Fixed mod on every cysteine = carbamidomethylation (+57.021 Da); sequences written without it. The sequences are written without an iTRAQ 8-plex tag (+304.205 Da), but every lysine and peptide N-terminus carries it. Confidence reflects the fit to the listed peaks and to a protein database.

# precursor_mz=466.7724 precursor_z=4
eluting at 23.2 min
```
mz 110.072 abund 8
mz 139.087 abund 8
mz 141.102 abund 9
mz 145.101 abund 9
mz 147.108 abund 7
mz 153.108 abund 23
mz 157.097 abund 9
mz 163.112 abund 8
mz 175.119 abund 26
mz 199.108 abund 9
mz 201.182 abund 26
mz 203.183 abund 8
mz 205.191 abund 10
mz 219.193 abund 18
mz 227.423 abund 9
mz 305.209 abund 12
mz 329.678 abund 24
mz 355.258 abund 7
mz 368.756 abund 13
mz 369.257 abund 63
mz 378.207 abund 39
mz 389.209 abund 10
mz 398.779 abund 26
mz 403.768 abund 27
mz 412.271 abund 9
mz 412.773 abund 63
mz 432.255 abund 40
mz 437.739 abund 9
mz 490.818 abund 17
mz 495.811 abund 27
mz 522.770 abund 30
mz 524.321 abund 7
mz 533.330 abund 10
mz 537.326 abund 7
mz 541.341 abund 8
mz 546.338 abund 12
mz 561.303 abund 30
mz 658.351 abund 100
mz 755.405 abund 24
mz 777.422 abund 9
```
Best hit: KSPSTPPEGTVR (99%)
PTMs: only the fixed ones; Chemical formula: C67[13C]14H138N22[15N]2O25; Theoretical neutral mass: 1863.0675 Da; Cleavages seen: 7 of 11; Precursor neutral mass: 1863.060 Da; Termini: one end was not made by the enzyme
Fragment assignments:
175.119,y1
199.108,int(TP)
329.678,y6 2+
369.257,b1 2+
378.207,y7 2+
403.768,b2-H2O 2+
412.773,b2 2+
432.255,y4
495.811,b4-H2O 2+
546.338,b5-H2O 2+
561.303,y5
658.351,y6
755.405,y7

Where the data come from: The sample originates from Capra hircus. Conditions of this sample: strain: Anhui white goat; material: ovary; itraq mix: prepubertal and pubertal ovaries. Proteolysis: trypsin. Recorded on Q Exactive HF.